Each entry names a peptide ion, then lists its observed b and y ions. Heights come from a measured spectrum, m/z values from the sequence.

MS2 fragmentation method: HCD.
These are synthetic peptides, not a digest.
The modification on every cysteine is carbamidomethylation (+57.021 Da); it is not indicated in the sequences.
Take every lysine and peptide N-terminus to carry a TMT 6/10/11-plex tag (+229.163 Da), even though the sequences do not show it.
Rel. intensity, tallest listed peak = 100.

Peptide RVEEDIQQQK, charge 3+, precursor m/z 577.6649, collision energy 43
- 193.639: 3 b1++
- 307.695: 11 b3++
- 372.216: 10 b4++
- 376.276: 24 y1
- 380.729: 4 y4++
- 386.271: 3 b1
- 429.730: 100 b5++
- 486.272: 3 b6++
- 494.785: 4 y6++
- 504.334: 12 y2
- 550.301: 6 b7++
- 614.382: 3 b3
- 632.393: 6 y3
- 743.425: 6 b4
- 760.451: 2 y4
- 858.452: 13 b5
- 873.536: 1 y5
- 971.536: 2 b6
- 1099.594: 1 b7

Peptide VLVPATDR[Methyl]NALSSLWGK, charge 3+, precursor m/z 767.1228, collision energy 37
- 329.239: 74 b1
- 376.276: 19 y1
- 433.297: 46 y2
- 442.323: 87 b2
- 541.391: 100 b3
- 548.340: 7 b8++
- 605.361: 5 b9++
- 619.377: 41 y3
- 638.444: 1 b4
- 640.880: 4 b10++
- 687.906: 64 y10++
- 697.422: 3 b11++
- 709.481: 9 b5
- 732.461: 12 y4
- 740.938: 3 b12++
- 745.420: 4 y11++
- 784.454: 9 b13++
- 795.944: 1 y12++
- 810.529: 4 b6
- 819.493: 17 y5
- 831.462: 3 y13++
- 840.996: 9 b14++
- 879.989: 70 y14++
- 906.525: 23 y6
- 925.556: 16 b7
- 929.523: 20 y15++
- 934.036: 4 b15++
- 962.546: 3 b16++
- 986.065: 37 y16++
- 1019.609: 10 y7
- 1090.646: 7 y8
- 1204.689: 5 y9
- 1758.970: 3 y14

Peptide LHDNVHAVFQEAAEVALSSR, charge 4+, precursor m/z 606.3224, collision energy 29
- 175.119: 8 y1
- 262.151: 8 y2
- 267.156: 1 y5++
- 316.690: 3 y6++
- 343.254: 2 b1
- 349.183: 36 y3
- 372.543: 1 b8+++
- 462.267: 57 y4
- 464.252: 15 b10+++
- 473.259: 12 b6++
- 507.267: 34 b11+++
- 508.777: 30 b7++
- 530.946: 17 b12+++
- 533.304: 100 y5
- 554.625: 3 b13+++
- 558.312: 44 b8++
- 595.340: 5 b3
- 631.846: 30 b9++
- 632.373: 66 y6
- 695.875: 41 b10++
- 709.383: 2 b4
- 760.396: 77 b11++
- 761.415: 65 y7
- 795.915: 57 b12++
- 807.915: 2 y15++
- 808.451: 7 b5
- 831.433: 36 b13++
- 832.452: 48 y8
- 895.955: 50 b14++
- 903.489: 7 y9
- 945.510: 7 b6
- 981.008: 3 b16++
- 1016.547: 4 b7
- 1032.532: 3 y10
- 1115.616: 9 b8

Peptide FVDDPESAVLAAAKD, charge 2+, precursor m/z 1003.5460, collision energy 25
- 377.239: 8 b1
- 476.307: 6 b2
- 491.303: 6 y2
- 562.340: 8 y3
- 591.334: 41 b3
- 633.377: 6 y4
- 704.414: 11 y5
- 706.361: 100 b4
- 817.498: 9 y6
- 916.567: 3 y7
- 932.456: 3 b6
- 937.027: 39 b14++
- 1189.594: 6 b9
- 1300.731: 64 y11
- 1302.678: 4 b10
- 1373.715: 4 b11
- 1415.758: 20 y12
- 1444.752: 3 b12
- 1530.785: 4 y13

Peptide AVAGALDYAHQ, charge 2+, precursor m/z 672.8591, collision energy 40
- 147.076: 2 y1
- 284.135: 25 y2
- 301.207: 25 b1
- 355.172: 4 y3
- 400.276: 27 b2
- 471.313: 20 b3
- 518.236: 1 y4
- 528.334: 24 b4
- 599.371: 52 b5
- 712.456: 14 b6
- 827.482: 100 b7
- 990.546: 21 b8
- 1061.583: 13 b9

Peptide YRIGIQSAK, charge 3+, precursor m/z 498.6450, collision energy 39
- 224.160: 7 y2++
- 275.171: 19 b2++
- 331.705: 2 y4++
- 360.224: 13 b4++
- 376.276: 58 y1
- 393.234: 10 b1
- 416.766: 5 b5++
- 447.313: 54 y2
- 480.795: 22 b6++
- 524.311: 18 b7++
- 534.345: 100 y3
- 549.335: 4 b2
- 551.351: 8 y8++
- 559.830: 12 b8++
- 662.403: 45 y4
- 719.440: 3 b4
- 775.488: 5 y5
- 832.524: 13 b5
- 945.593: 5 y7
- 960.583: 3 b6
- 1047.615: 2 b7
- 1118.652: 2 b8

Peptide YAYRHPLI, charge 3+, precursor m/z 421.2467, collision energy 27
- 132.102: 6 y1
- 245.186: 3 y2
- 342.239: 5 y3
- 392.221: 17 b4++
- 393.234: 2 b1
- 460.751: 100 b5++
- 464.271: 2 b2
- 509.277: 13 b6++
- 565.819: 25 b7++
- 783.435: 5 b4